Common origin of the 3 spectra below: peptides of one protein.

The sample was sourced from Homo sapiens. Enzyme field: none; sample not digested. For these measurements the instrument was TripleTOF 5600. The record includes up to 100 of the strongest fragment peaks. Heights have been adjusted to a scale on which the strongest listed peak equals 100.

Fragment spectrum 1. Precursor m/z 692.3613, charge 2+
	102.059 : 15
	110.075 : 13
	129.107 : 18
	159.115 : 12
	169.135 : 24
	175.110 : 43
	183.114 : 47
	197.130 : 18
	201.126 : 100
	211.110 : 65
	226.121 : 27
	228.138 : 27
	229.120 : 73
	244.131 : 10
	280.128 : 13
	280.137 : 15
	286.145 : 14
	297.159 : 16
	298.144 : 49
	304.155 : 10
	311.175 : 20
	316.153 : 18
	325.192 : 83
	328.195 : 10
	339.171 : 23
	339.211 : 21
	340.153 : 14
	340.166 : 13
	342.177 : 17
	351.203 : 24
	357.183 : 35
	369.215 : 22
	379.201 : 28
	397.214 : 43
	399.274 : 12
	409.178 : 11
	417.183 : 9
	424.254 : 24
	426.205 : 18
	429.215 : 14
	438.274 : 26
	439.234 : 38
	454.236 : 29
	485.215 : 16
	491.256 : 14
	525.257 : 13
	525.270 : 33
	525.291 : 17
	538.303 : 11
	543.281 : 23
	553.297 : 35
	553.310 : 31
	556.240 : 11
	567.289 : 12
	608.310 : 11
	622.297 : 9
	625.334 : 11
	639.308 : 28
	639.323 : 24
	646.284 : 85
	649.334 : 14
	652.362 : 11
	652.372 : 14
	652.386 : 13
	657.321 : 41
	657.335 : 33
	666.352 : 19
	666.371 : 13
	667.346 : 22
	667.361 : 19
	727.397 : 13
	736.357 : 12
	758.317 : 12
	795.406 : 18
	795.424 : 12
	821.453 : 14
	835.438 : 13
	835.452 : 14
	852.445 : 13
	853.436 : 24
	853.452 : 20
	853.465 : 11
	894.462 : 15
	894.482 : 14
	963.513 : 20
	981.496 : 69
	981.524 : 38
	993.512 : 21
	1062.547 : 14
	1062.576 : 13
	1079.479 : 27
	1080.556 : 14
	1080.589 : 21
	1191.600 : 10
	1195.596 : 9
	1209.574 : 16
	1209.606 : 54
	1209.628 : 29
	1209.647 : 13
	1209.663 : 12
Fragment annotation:
175.11: y2 +VG
304.16: y3 +E
727.40: y7
229.12: b2 +EV
316.15: b3 +S
543.28: b6 +VGA
657.32: b7 +N
853.44: b9 +PV
981.50: b10 +Q
1080.56: b11 +V
1209.61: b12 +E
286.15: y3-H2O
894.46: y9-H2O
211.11: b2-H2O
298.14: b3-H2O
397.21: b4-H2O
454.24: b5-H2O
525.27: b6-H2O
639.31: b7-H2O
736.36: b8-H2O
835.44: b9-H2O
963.51: b10-H2O
1062.55: b11-H2O
1191.60: b12-H2O
102.06: a1
201.13: a2
226.12: internal SVG-H2O
228.14: internal VGA
244.13: internal SVG
311.18: internal NPV
325.19: internal PVQ
339.17: internal QVE-H2O
340.17: internal GANP
342.18: internal VGAN
357.18: internal QVE
424.25: internal PVQV
439.23: internal NPVQ
553.30: internal PVQVE
652.37: internal PVQVEV
Likeliest peptide: EVSVGANPVQVEVG 0.99

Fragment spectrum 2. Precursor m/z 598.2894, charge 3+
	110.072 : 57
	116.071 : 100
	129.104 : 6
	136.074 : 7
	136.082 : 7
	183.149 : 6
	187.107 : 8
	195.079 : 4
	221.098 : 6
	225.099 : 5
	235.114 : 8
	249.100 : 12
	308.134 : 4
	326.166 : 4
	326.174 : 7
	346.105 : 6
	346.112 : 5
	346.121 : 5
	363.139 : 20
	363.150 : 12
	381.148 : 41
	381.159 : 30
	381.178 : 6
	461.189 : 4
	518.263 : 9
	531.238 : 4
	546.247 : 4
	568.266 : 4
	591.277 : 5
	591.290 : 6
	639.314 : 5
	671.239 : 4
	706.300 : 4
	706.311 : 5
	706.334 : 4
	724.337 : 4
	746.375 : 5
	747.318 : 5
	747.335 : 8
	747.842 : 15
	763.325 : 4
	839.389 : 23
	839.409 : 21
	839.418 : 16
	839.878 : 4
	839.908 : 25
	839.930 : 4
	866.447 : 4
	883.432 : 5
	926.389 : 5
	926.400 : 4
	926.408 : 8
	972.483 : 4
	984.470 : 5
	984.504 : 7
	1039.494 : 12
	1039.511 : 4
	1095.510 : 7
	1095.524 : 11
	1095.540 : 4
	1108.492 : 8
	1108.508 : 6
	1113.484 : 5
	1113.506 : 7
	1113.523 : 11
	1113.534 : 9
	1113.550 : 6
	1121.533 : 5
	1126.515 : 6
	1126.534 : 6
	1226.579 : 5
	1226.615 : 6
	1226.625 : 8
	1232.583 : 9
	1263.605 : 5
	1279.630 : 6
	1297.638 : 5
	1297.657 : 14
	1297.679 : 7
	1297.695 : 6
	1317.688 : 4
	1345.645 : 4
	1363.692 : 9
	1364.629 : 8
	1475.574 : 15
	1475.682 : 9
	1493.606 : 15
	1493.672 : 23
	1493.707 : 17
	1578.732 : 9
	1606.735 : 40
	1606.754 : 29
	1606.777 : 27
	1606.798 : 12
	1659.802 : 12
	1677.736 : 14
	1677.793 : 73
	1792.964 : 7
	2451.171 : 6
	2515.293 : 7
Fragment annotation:
116.07: y1 +P
187.11: y2 +A
839.42: y15++
381.15: b3 +DQH
591.29: b5 +PI
706.31: b6 +D
763.33: b7 +G
926.40: b8 +Y
1039.49: b9 +L
1126.52: b10 +S
1263.61: b11 +H
1364.63: b12 +T
1493.67: b13 +E
747.34: b13++
1606.75: b14 +L
1677.79: b15 +A
839.39: b15++
1297.64: y12-H2O
363.14: b3-H2O
461.19: b4-NH3
1108.51: b10-H2O
1475.68: b13-H2O
1659.80: b15-H2O
225.10: internal SH
326.17: internal PID
110.07: H immonium
136.07: Y immonium
839.88: b15++ isotope
839.91: y15++ isotope
839.93: y15++ isotope
Likeliest peptide: DQHPIDGYLSHTELAP 0.99

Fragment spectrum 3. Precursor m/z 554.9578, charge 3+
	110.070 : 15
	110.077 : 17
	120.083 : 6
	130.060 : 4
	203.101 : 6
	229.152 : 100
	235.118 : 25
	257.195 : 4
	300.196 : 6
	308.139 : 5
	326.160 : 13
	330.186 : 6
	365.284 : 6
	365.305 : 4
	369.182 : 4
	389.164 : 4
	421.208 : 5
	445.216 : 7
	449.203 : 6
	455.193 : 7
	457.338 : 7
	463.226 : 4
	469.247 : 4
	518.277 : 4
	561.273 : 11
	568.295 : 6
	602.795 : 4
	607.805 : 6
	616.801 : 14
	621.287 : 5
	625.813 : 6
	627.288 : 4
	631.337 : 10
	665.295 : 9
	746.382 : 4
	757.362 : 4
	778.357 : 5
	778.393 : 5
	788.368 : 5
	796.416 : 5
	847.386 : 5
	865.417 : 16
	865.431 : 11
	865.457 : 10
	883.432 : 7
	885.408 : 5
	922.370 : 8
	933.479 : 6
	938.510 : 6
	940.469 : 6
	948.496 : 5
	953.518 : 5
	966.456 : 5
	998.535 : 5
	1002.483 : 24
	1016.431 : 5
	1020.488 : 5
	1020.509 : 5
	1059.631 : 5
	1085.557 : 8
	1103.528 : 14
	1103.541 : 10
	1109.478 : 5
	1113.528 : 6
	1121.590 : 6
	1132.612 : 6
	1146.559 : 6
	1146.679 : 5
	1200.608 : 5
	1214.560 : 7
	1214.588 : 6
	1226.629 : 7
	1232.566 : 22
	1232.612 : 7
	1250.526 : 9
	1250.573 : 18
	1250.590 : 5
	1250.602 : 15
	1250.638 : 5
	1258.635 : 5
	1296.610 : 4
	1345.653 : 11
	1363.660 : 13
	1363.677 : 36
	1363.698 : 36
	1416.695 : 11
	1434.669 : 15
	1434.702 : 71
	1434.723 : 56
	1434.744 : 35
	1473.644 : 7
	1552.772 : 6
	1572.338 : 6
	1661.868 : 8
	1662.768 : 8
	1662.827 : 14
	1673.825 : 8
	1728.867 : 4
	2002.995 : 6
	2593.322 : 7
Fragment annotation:
229.15: y2 +PL
300.20: y3 +A
1200.61: y11
235.12: b2 +HP
463.23: b4 +ID
796.42: b7 +GYL
883.43: b8 +S
1020.49: b9 +H
561.27: b10++ +T
1250.57: b11 +E
1363.66: b12 +L
1434.70: b13 +A
330.19: b3-H2O
445.22: b4-H2O
665.30: b6-H2O
778.39: b7-H2O
865.42: b8-H2O
1002.48: b9-H2O
1103.53: b10-H2O
1232.57: b11-H2O
616.80: b11-H2O++
1345.65: b12-H2O
1416.70: b13-H2O
757.36: b14-H2O++
1662.83: precursor
421.21: internal GYLS
449.20: internal IDGY
455.19: internal SHTE
110.07: H immonium
Likeliest peptide: HPIDGYLSHTELAPL 0.99

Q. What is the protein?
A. SPARC (SPARC, P09486).

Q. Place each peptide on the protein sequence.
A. EVSVGANPVQVEVG (40-53), DQHPIDGYLSHTELAP (239-254), HPIDGYLSHTELAPL (241-255).

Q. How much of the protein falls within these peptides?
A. 10% of the sequence (31 out of 303 residues).